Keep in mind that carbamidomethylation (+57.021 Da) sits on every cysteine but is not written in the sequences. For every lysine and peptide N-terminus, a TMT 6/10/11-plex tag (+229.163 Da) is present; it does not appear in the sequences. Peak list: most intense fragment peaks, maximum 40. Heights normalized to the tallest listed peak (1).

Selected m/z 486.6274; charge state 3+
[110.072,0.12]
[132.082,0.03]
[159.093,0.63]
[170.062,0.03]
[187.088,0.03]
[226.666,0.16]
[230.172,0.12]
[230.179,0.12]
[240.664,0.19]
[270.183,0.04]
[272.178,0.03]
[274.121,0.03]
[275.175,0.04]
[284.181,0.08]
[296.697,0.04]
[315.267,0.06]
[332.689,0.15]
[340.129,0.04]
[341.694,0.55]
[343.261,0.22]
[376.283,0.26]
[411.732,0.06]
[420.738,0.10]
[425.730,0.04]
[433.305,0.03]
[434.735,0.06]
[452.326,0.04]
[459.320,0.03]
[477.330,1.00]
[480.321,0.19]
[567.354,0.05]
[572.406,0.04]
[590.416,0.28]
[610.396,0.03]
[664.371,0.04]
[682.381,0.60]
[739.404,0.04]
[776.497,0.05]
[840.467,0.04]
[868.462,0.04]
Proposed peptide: IHSDWLTK, probability 99%
Formula: C62[13C]8H110N14[15N]2O17; Monoisotopic mass: 1456.8444 Da; Bonds covered: 7 of 7; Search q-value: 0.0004; Source protein: ATP-dependent Clp protease proteolytic subunit 1 (clpP1, Q250C6); Measured neutral mass: 1456.860 Da
Peak labels: {"477.33": "y2", "159.09": "Imm-W", "682.38": "b4", "341.69": "b4++", "590.42": "y3", "376.28": "y1", "343.26": "b1", "480.32": "b2", "240.66": "b2++", "332.69": "b4-H2O++", "230.17": "cleaved tag", "110.07": "Imm-H", "284.18": "b3++", "434.74": "b5++", "315.27": "a1", "776.50": "y4", "567.35": "b3", "340.13": "HSD internal", "452.33": "a2", "840.47": "a5", "275.18": "b3-H2O++", "868.46": "b5", "664.37": "b4-H2O", "572.41": "y3-H2O", "425.73": "b5-H2O++", "459.32": "y2-H2O"}

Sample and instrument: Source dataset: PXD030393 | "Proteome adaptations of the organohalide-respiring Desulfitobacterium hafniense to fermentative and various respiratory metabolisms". Sampled organism(s): Desulfitobacterium hafniense DCB-2. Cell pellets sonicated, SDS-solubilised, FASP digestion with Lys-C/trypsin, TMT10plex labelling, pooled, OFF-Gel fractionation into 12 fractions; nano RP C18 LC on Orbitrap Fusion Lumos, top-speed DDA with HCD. Experimental condition: strain: DCB-2; material: cells; extract: OFF-Gel peptide fraction; fraction: 09. Digestion: trypsin. Instrument: Orbitrap Fusion Lumos, HCD.